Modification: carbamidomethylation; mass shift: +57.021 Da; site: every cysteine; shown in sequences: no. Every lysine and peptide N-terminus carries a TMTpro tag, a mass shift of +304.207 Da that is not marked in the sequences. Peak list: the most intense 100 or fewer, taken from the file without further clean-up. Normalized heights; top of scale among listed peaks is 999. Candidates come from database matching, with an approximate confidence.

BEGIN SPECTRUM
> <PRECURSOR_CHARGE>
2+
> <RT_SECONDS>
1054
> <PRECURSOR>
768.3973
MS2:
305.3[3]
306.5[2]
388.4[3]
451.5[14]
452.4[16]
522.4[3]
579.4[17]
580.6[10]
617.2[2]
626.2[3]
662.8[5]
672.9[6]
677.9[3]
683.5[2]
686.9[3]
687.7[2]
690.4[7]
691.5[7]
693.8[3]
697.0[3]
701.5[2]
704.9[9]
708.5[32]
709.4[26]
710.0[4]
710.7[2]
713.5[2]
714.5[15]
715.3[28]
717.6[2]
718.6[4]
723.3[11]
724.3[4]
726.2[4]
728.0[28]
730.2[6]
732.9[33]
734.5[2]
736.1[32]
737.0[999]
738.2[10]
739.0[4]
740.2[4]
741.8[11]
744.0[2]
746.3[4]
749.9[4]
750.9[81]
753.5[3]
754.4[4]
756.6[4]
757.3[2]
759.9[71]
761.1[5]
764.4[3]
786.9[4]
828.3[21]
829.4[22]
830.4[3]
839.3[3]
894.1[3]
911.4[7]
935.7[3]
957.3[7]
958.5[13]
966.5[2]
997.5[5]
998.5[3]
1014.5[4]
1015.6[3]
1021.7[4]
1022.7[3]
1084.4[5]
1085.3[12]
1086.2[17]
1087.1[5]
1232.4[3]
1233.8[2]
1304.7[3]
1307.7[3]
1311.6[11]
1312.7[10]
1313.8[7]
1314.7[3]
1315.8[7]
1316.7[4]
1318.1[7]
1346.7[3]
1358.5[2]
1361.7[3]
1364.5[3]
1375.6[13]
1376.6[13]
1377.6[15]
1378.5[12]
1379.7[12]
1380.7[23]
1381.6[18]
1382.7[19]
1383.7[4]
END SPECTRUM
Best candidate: M[Oxidation]SSSDEGAK
Confidence: fairly high, 90%
Competing matches: none
Modified residues: oxidation on M1; Formula: C50[13C]14H108N12[15N]4O24S; Error: +0.4 ppm; Cleavages seen: 1 of 8; Taxon: Homo sapiens
Marked peaks: 708.5 (y4), 828.3 (b5)

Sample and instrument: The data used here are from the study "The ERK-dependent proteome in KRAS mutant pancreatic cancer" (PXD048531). Taxonomy: Homo sapiens. Experimental condition: material: cultured cells; health: pancreatic ductal adenocarcinoma (KRAS mutant); extract: total peptides (global proteome); multiplexed conditions: SCH772984 1 uM vs vehicle (DMSO), 1 h and 24 h; fraction: 15. Proteolysis: trypsin. Spectra from Orbitrap Fusion Lumos, fragmentation method CID. Fragment masses are of low resolution, good to about 0.5 m/z.